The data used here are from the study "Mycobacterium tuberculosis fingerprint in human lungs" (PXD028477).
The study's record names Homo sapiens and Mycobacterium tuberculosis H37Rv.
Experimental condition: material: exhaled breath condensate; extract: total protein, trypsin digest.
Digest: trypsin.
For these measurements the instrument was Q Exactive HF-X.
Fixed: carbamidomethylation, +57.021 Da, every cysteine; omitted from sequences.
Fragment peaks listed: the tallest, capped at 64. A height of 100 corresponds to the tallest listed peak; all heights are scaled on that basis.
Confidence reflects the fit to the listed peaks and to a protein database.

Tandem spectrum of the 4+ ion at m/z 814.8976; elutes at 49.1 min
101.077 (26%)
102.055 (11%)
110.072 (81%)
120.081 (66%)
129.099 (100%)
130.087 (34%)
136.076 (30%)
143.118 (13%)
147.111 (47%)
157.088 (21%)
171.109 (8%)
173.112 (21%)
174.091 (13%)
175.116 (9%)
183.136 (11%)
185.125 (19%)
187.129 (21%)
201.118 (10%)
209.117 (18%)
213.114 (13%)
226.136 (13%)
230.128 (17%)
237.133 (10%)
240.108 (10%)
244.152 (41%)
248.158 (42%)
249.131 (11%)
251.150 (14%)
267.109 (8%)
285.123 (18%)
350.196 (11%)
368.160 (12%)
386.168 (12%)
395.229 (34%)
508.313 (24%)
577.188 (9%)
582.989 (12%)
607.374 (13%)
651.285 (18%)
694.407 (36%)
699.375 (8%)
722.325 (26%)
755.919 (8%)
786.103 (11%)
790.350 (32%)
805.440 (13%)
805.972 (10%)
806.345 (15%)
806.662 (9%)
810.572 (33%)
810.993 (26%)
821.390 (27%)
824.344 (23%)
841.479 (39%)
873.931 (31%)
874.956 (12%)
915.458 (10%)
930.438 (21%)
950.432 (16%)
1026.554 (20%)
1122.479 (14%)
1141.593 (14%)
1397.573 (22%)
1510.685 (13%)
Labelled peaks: 147.11 y1 +K, 248.16 y2 +T, 395.23 y3 +F, 508.31 y4 +L, 607.37 y5 +V, 694.41 y6 +S, 841.48 y7 +F, 1026.55 y9 +GQ, 1141.59 y10 +D, 699.38 y12^2 +KQ, 755.92 y13^2 +L, 805.44 y14^2 +V, 582.99 y15^3 +H, 285.12 b2 +(+27.99)-QQ, 386.17 b3 +T, 651.29 b5 +QH, 722.33 b6 +A, 821.39 b7 +V, 950.43 b8 +E, 1122.48 b10 +GD, 824.34 b14^2, 930.44 b16^2 +VL, 130.09 y1-NH3, 267.11 b2-H2O, 368.16 b3-H2O, 237.13 internal HV, 251.15 internal IH, 102.06 Imm-E, 110.07 Imm-H, 120.08 Imm-F
Peptide: (+27.99)-QQTQHAVEGDCDIHVLKQDGQFSVLFTK [0.90]
Modified residues: formylation on the N-terminus
Elemental formula: C141H218N40O47S
Theoretical neutral mass: 3255.5619 Da
Bond coverage: 20 of 27
Source protein: Alpha-2-HS-glycoprotein (AHSG, P12763)
Protein positions: 104-131
Organism: Bos taurus
Measured neutral mass: 3255.561 Da